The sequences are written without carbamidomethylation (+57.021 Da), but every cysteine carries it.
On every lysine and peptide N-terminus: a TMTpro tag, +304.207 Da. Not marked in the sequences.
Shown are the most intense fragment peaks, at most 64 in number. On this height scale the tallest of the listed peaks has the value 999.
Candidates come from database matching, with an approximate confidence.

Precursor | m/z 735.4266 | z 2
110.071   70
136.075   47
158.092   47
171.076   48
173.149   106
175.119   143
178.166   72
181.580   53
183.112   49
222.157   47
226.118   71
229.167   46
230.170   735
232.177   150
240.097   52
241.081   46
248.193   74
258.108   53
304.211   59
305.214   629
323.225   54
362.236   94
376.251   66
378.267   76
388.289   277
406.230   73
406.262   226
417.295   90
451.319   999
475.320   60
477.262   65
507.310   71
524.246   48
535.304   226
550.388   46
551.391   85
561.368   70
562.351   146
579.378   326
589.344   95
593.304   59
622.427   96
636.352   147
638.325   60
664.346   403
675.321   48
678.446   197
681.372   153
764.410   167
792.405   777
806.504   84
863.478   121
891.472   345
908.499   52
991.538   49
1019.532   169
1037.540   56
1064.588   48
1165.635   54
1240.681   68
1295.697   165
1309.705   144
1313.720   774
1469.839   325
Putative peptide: TEEQVQK
Confidence: 0.99
Alternative assignments: none
Modifications: only the fixed ones
Monoisotopic mass: 1468.8383 Da
Precursor error: +0.3 ppm
Share of listed intensity explained: 55%
Precursor neutral mass: 1468.839 Da
Stretches of unproven order: none
Fragment annotation: 451.319 (y1), 792.405 (b4), 305.214 (cleaved tag), 664.346 (b3), 891.472 (b5), 579.378 (y2), 1469.839 (p), 406.262 (b1), 535.304 (b2), 678.446 (y3), 1019.532 (b6), 764.410 (a4), 636.352 (a3), 562.351 (y2-NH3), 863.478 (a5), 806.504 (y4), 378.267 (a1), 507.310 (a2), 561.368 (y2-H2O), 258.108 (internal EQ), 240.097 (internal EQ-H2O), 991.538 (a6), 1064.588 (y6)

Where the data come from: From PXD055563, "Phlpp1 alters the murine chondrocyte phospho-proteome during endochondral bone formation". The sample was obtained from Mus musculus. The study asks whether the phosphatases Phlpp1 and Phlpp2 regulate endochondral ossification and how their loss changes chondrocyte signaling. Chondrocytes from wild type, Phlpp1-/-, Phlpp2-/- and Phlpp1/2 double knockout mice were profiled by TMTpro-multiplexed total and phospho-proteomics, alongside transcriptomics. Recorded for this sample: material: chondrocytes; extract: total protein (unenriched); fraction: 07. Cleaved with trypsin. Data were collected on Orbitrap Fusion Lumos.